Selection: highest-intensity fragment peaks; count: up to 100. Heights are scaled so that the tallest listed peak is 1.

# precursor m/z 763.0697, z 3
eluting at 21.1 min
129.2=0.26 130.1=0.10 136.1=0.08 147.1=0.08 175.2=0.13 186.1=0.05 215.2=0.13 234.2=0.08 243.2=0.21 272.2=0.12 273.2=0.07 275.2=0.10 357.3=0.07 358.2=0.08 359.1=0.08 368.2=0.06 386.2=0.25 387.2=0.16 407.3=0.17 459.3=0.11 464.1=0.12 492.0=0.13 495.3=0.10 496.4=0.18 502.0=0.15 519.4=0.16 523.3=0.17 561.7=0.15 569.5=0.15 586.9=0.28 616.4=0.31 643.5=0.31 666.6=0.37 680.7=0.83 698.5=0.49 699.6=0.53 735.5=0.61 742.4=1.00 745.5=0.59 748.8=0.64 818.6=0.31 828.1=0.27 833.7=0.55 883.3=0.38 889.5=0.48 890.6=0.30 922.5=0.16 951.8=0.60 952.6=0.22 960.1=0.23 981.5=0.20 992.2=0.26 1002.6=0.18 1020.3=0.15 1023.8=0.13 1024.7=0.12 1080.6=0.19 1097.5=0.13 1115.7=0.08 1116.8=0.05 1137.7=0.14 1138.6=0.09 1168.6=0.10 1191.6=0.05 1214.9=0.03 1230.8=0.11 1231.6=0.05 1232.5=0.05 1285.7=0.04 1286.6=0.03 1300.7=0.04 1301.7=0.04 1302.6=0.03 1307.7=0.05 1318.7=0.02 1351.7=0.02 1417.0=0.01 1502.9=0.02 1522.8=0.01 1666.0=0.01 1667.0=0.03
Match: TFHHVYSGKDLIAQARTGTGK 0.99
Theoretical neutral mass: 2286.1869 Da; Error: +0.2 ppm; Bond coverage: 12 of 20; Neutral mass: 2286.187 Da; Residues the ladder does not order: T1-F2, S7-K9, Q14-G18, T19-G20
Peak labels:
b13^2	735.5
y18^2	951.8
y16^2	833.7
b12^2 or y14-H2O^2	699.6
y9	889.5
y17^2	883.3
y8	818.6
b11^2	643.5
y9 M+1	890.6
b10^2	586.9
b18^2	992.2
y1-H2O	129.2
b3	386.2
y10	1002.6
b4	523.3
y19^2	1020.3
y10^2	502.0
y12	1230.8
a4	495.3
y1	147.1
y11	1115.7
immonium Y	136.1
a3	358.2
b3-H2O	368.2
y2-H2O	186.1
y11 M+1	1116.8
y12 M+1	1231.6
b11	1285.7
b11 M+1	1286.6
y15	1502.9
y16	1666.0

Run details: Biological source: Homo sapiens. The proteins were cleaved with trypsin. Acquisition: HCD on Orbitrap Fusion. Fragment masses are of low resolution, good to about 0.5 m/z.